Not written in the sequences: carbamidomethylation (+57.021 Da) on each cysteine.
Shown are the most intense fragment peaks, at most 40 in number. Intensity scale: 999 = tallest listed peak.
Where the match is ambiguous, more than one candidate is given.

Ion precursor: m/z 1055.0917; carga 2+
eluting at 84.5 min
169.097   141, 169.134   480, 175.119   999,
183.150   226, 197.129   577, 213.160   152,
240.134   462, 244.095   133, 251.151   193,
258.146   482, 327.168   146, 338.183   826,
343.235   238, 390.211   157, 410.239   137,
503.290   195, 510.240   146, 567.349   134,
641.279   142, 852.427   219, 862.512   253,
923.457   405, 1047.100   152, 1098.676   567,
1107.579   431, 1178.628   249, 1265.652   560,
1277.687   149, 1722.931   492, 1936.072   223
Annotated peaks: 175.119 y1; 390.211 y3; 503.290 y4; 1098.676 y10; 258.146 b3; 567.349 b6; 240.134 b3-H2O; 641.279 internal PVVDDD
Matches:
1) ISGLPVVDDDGRLVGIITNR | good, 90%
PTMs: none
Error: +4.7 ppm
Intensity explained: 32%
Bonds covered: 6 of 19
Order taken from the database: I1-G3, L4-V6, V7-D10, G11-I16, T18-N19

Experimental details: Species sampled: Microbacterium sp. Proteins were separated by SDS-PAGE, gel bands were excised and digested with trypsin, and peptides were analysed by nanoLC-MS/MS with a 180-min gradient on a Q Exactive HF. The sample: strain: HG3. The proteins were cleaved with trypsin. The measurements were made on Q Exactive HF.